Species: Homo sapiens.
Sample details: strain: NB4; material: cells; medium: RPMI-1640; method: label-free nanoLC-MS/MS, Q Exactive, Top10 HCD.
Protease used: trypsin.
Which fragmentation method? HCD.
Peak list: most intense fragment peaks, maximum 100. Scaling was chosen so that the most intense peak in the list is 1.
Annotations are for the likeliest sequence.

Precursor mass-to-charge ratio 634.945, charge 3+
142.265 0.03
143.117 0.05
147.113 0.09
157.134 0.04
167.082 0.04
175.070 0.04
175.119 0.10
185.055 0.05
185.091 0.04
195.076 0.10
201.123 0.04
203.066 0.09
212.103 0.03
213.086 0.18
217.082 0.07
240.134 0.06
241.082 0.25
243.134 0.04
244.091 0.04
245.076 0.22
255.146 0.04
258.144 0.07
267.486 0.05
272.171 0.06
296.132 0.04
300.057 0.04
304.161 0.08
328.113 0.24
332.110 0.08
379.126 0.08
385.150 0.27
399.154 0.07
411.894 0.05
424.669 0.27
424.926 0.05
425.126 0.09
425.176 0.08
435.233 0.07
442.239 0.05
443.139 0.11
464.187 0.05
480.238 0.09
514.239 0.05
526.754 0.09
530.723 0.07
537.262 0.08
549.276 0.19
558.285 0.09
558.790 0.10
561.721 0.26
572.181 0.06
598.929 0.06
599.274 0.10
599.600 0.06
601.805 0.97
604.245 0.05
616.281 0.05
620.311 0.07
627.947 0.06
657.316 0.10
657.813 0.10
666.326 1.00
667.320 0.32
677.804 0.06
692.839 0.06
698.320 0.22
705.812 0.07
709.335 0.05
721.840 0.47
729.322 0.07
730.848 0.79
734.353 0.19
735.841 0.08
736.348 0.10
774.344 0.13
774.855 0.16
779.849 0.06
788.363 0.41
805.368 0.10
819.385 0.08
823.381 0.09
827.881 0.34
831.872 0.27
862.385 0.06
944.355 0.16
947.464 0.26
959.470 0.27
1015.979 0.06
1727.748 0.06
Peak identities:
y(1) +R	175.119
y(2) +P	272.171
y(3) +Y	435.233
y(4) +N	549.276
y(5) +A	620.311
y(6) +N	734.353
y(8) +PQ	959.470
y(8)^2+	480.238
y(9)^2+ +R	558.285
y(10)^2+ +S	601.805
y(11)^2+ +E	666.326
y(12)^2+ +E	730.848
y(13)^2+ +D	788.363
y(14)^2+ +S	831.872
b(2) +[Gln->pyro-Glu]-QE	241.082
b(3) +S	328.113
b(4) +D	443.139
b(5) +E	572.181
b(8) +ESR	944.355
y(2)-17	255.146
y(11)-18^2+	657.316
y(11)-17^2+	657.813
y(12)-18^2+	721.840
y(13)-17^2+	779.849
b(4)-18	425.126
a(2)	213.086
internal-SD-28	175.070
internal-SD-18	185.055
internal-SD	203.066
internal-ES	217.082
internal-DE	245.076
internal-ESD	332.110
y(9)^2+ isotope	558.790
First choice: [Gln->pyro-Glu]-QESDEESRPQNANYPR (secure)
Modified residues: cyclisation to pyroglutamate on the N-terminus | Calculated monoisotopic mass: 1901.8140 Da | Backbone bonds with an ion: 13 of 15 | Protein's organism: Homo sapiens | Neutral mass: 1901.813 Da | Order taken from the database: Q1-E2, P9-Q10